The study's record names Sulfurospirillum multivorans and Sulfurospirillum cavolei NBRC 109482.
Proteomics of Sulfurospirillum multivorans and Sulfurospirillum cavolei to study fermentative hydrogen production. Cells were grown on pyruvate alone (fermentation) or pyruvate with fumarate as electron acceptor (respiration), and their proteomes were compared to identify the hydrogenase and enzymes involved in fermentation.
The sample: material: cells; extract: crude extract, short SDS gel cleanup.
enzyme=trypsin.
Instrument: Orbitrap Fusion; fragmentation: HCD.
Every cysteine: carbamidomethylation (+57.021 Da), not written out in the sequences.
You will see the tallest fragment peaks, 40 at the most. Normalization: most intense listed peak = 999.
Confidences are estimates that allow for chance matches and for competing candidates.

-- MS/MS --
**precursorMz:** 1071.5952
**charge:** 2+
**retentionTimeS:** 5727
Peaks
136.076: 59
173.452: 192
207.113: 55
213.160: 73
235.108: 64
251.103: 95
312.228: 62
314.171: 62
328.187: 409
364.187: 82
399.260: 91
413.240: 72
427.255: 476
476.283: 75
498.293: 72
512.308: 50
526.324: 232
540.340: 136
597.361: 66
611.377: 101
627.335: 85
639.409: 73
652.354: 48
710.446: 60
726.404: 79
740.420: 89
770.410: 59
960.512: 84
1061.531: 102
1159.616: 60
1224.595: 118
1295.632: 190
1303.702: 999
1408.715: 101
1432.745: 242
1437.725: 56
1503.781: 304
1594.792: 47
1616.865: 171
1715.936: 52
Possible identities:
#1 VDLVVIAEPFVNEAAVLTSR (very likely)
PTMs: none
Calculated mass: 2141.1732 Da
Intensity explained: 65%
Backbone bonds with an ion: 8 of 19
Organism: Sulfurospirillum multivorans
What each peak is:
internal LV: 213.160
internal LVV: 312.228
internal IAE: 314.171
b3: 328.187
a4: 399.260
internal VIAE: 413.240
b4: 427.255
y4: 476.283
b5: 526.324
b6: 639.409
y12++: 652.354
b7: 710.446
y9: 960.512
y12: 1303.702
y13: 1432.745
y14: 1503.781
y15: 1616.865
y16: 1715.936
Another precursor seems to contribute: AYADEWLAYYQYFIEAK (2+, m/z 1072.51): b2 235.108, y6 770.410, y8 1061.531, y9 1224.595, y10 1295.632, y11 1408.715, y12 1594.792